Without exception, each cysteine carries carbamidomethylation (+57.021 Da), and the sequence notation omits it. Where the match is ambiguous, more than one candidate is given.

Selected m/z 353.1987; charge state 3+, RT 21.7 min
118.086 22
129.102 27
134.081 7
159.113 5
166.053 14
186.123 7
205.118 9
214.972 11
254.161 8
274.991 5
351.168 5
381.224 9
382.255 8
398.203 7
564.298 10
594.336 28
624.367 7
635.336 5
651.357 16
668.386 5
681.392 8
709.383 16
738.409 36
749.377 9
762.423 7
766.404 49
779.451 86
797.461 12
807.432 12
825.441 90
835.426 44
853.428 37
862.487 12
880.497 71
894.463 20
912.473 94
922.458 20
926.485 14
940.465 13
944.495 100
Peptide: IPRKPDGKM(+15.99)
Est. probability: 0.55
Competing matches: something else (confidence 0.45)
Assigned peaks:
  944.495 y8
  880.497 y8-CH4SO
  166.053 y1
  926.485 y8-H2O
  351.168 y3

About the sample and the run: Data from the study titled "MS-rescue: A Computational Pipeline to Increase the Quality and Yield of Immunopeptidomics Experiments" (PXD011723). The sample was prepared from Homo sapiens. Digestion enzyme: none used. The peptides were measured on Orbitrap Fusion Lumos.